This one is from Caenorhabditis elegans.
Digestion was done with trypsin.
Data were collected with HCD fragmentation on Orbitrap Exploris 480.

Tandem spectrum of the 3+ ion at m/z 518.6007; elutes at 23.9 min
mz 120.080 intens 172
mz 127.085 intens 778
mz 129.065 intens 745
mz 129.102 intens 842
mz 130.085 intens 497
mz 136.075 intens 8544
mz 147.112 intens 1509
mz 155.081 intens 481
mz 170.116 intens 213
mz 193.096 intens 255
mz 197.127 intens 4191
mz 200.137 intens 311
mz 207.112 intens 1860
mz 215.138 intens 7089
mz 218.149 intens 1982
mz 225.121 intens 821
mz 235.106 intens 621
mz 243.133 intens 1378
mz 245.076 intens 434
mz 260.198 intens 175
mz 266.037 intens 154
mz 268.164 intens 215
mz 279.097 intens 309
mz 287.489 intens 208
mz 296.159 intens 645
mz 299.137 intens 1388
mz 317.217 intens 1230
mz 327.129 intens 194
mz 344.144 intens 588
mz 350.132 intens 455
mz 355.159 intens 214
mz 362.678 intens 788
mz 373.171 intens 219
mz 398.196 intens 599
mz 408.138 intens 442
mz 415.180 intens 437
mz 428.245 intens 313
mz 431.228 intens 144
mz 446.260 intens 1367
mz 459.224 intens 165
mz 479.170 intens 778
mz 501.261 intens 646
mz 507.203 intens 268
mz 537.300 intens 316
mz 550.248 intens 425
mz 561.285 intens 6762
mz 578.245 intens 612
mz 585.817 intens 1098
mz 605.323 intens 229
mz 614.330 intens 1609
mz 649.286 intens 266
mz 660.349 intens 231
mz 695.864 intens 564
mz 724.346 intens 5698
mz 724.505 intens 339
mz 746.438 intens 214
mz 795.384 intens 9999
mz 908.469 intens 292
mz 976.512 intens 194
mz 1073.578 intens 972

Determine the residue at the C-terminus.
Lysine (K)

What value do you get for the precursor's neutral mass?
1552.780 Da, calculated as (m/z − 1.00728) × 3.

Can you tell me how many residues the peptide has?
Its length is 14 residues.

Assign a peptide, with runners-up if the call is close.
1. YYGPPTEKDTLAAK | very high

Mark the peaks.
y1-H2O 129.102
y1-NH3 130.085
imm. Y 136.075
y1 147.112
y2-H2O 200.137
y2 218.149
internal PPT 296.159
a2 299.137
b2 327.129
internal EKD-H2O 355.159
internal EKD 373.171
y10²⁺ 537.300
y11²⁺ 585.817
y12-H2O²⁺ 605.323
y12²⁺ 614.330
y13²⁺ 695.864
y7 746.438
y10 1073.578

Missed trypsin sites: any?
The peptide has 1, after K8.

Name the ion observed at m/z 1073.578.
Peak m/z 1073.578 -> y10: the last 10 residues (PTEKDTLAAK), charge 1+.

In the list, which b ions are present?
b2.

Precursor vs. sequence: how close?
Calculated m/z: 518.5997; error: +1.9 ppm.